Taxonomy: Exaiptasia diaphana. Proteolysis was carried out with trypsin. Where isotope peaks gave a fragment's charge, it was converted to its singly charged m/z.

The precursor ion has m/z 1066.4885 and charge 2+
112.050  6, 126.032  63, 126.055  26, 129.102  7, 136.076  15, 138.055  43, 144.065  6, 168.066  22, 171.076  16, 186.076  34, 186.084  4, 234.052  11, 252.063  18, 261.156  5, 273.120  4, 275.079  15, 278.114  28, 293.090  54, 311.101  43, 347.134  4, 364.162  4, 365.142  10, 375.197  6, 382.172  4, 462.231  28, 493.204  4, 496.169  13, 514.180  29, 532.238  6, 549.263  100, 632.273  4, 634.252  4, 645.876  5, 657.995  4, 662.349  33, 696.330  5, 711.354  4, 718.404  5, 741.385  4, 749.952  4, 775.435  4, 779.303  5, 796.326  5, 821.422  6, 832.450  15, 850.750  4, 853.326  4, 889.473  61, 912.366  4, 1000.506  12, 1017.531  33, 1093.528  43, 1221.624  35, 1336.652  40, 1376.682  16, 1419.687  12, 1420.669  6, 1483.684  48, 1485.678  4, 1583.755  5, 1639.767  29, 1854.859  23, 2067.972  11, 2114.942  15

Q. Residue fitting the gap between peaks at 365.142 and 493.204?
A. Measured gap 128.062 versus residue mass 128.059: a match to glutamine (Q).

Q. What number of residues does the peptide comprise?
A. Length: 20 residues.

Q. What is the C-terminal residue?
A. Lysine (K).

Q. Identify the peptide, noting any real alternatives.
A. YNSQGVM(+15.99)DGFQGGLISSNNK, very high, 99%

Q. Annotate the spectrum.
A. y1-H2O (129.102); imm(Y) (136.076); y2 (261.156); int(SQG) (273.120); b2 (278.114); b3-H2O (347.134); b3 (365.142); y3 (375.197); y4 (462.231); b4 (493.204); y5-NH3 (532.238); y5 (549.263); b6-NH3 (632.273); y6 (662.349); y7 (775.435); b7-NH3 (779.303); b7 (796.326); y8 (832.450); y9 (889.473); y10-NH3 (1000.506); y10 (1017.531); y12 (1221.624); y13 (1336.652); y14-CH4SO (1419.687); y14 (1483.684); y16 (1639.767); y18 (1854.859)

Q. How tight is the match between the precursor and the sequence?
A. Calculated m/z: 1066.4893; error: -0.7 ppm.

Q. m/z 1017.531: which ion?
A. The annotation at m/z 1017.531 is y10, which stands for the last 10 residues (QGGLISSNNK), charge 1+.

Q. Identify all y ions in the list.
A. y2, y3, y4, y5, y6, y7, y8, y9, y10, y12, y13, y14, y16 and y18.

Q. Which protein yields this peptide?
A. 5'-nucleotidase (A0A913XWT0), residues 229 to 248.